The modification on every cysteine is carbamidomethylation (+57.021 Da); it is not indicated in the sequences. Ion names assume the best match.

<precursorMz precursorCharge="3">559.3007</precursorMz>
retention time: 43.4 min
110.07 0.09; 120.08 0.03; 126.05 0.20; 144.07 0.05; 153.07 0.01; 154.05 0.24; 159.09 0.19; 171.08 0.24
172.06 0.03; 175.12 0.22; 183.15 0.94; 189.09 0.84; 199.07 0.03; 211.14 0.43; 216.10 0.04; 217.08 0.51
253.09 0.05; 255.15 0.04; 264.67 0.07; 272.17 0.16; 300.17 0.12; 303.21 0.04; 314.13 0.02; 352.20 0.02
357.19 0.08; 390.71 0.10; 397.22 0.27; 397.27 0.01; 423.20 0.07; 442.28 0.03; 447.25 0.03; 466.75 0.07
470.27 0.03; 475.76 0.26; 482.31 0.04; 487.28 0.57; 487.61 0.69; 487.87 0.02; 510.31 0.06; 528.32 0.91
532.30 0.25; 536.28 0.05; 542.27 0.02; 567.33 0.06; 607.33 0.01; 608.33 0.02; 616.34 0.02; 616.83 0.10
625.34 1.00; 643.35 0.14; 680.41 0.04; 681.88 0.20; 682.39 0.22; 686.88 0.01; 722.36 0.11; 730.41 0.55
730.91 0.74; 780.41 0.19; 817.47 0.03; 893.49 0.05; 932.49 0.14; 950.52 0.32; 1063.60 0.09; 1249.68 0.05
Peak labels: y_1 +R = 175.12 | y_2 +K = 303.21 | y_4 +PQ = 528.32 | y_4^2 = 264.67 | y_5 +D = 643.35 | y_6 +H = 780.41 | y_6^2 = 390.71 | y_7 +L = 893.49 | y_7^2 = 447.25 | y_8 +G = 950.52 | y_8^2 = 475.76 | y_9 +I = 1063.60 | y_9^2 = 532.30 | y_10 +W = 1249.68 | y_10^2 = 625.34 | y_11^2 +I = 681.88 | y_12^2 +P = 730.41 | y_12^3 = 487.28 | b_2 +SQ(+0.98) = 217.08 | b_3 +P = 314.13 | y_8-H2O = 932.49 | y_8-H2O^2 = 466.75 | y_10-H2O^2 = 616.34 | y_10-NH3^2 = 616.83 | b_2-H2O = 199.07 | a_2 = 189.09 | int. PI-CO = 183.15 | int. PI = 211.14 | int. HD = 253.09 | int. IW-CO = 272.17 | int. IW = 300.17 | int. WIG = 357.19 | int. PIW = 397.22 | int. GLHD = 423.20 | int. IWIG = 470.27 | int. PIWI = 510.31 | int. PIWIG = 567.33 | int. PIWIGL = 680.41 | immonium H = 110.07 | immonium W = 159.09 | y_12^3 isotope = 487.61 | y_11^2 isotope = 682.39 | y_12^2 isotope = 730.91
Peptide candidates: {"SQ(+0.98)PIWIGLHDPQKR": 0.99}
Chemical formula: C76H118N22O21
Order taken from the database: S1-Q2, P11-Q12

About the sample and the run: The sample originates from Homo sapiens. The proteins were cleaved with trypsin. The experiment used HCD for fragmentation.